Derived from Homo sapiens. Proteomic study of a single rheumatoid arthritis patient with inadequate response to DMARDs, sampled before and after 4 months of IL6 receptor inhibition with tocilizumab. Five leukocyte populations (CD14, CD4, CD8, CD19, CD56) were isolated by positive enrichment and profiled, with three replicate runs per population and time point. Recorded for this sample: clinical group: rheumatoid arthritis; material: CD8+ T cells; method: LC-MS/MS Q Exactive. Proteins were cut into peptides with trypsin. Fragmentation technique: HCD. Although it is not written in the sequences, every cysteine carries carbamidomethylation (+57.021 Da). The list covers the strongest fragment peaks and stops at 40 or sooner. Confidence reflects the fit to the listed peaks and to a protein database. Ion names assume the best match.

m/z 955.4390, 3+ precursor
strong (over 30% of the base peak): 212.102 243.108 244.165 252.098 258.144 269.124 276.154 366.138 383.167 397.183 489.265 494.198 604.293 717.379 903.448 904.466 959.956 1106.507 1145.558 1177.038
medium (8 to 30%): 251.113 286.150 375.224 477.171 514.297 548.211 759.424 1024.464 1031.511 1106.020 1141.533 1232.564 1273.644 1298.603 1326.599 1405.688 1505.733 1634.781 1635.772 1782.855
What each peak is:
y2 276.154
y3 375.224
y4 489.265
y5 604.293
y6 717.379
y7 903.448
y8 1031.511
y9 1145.558
y10 1273.644
y12 1505.733
y13 1634.781
y15^2 959.956
y16^2 1024.464
y17^2 1106.020
y18^2 1141.533
y19^2 1177.038
y22^2 1326.599
b2 212.102
b3 269.124
b4 383.167
y2-H2O 258.144
y20-NH3^2 1232.564
b3-H2O 251.113
b3-NH3 252.098
b4-NH3 366.138
b5-NH3 494.198
int. NQ 243.108
int. PGNQ 397.183
y13 13C 1635.772
Matches:
1. NPGNQAAYEHFETMKNQWIDNVEK with an M+1 precursor [high, 90%]
Modified residues: none; Chemical formula: C125H183N35O41S; Theoretical neutral mass: 2862.3031 Da; Explained intensity: 79%; Bond coverage: 19 of 23; Protein: Vinculin (VCL, P18206); Location: 685-708; Residues whose order the peaks leave open: N1-P2, H10-F11, T13-M14, E23-K24